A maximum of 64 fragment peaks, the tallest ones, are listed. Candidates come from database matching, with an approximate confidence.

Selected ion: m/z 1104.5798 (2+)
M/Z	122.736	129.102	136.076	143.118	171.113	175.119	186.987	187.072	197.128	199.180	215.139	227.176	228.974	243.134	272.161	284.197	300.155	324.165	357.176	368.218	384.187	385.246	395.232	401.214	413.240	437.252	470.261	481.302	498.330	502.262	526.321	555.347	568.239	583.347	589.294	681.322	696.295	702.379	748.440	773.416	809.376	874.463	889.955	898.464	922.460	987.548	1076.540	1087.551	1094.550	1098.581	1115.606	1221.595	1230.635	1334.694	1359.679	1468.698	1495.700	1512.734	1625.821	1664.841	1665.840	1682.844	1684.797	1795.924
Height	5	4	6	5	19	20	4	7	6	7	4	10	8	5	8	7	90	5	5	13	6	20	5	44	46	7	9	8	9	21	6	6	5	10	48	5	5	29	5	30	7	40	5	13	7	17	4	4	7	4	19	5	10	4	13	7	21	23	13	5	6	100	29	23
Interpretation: IGEILGLH[+15.9949]EDQLTALSTPER
Certainty: 90%
Could also be: none found
PTMs: oxidation on H8
Formula: C95H158N26O34
Precursor error: +0.8 ppm
Share of listed intensity explained: 83%
Backbone bonds with an ion: 17 of 19
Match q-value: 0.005
Fragment assignments:
  1682.84 y_15
  300.16 b_3
  589.29 y_5
  413.24 b_4
  401.21 y_3
  874.46 y_8
  773.42 y_7
  702.38 y_6
  1795.92 y_16
  1512.73 y_13
  502.26 y_4
  1495.70 y_13-NH3
  385.25 a_4
  175.12 y_1
  1115.61 y_10
  171.11 b_2
  987.55 y_9
  1359.68 y_12
  1625.82 y_14
  898.46 y_16++
  583.35 b_6
  1230.64 y_11
  227.18 IL internal
  498.33 a_5
  272.16 a_3
  437.25 LGLH[+15.9949] internal
  199.18 IL-CO internal
  187.07 GE internal
  284.20 ILG internal
  197.13 LT-H2O internal
  526.32 b_5
  384.19 y_3-NH3
  555.35 a_6
  243.13 EI internal
  357.18 DQL internal
  324.17 GLH[+15.9949] internal
  143.12 a_2
  889.96 y_16-NH3++
  395.23 b_4-H2O
  1098.58 y_10-NH3
  1334.69 b_12
  215.14 LT internal

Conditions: Sample details: organism: Metallosphaera javensis; material: whole cells; treatment: none (host monoculture). Proteins were digested with trypsin. Instrument and fragmentation method: Orbitrap Exploris 480, HCD.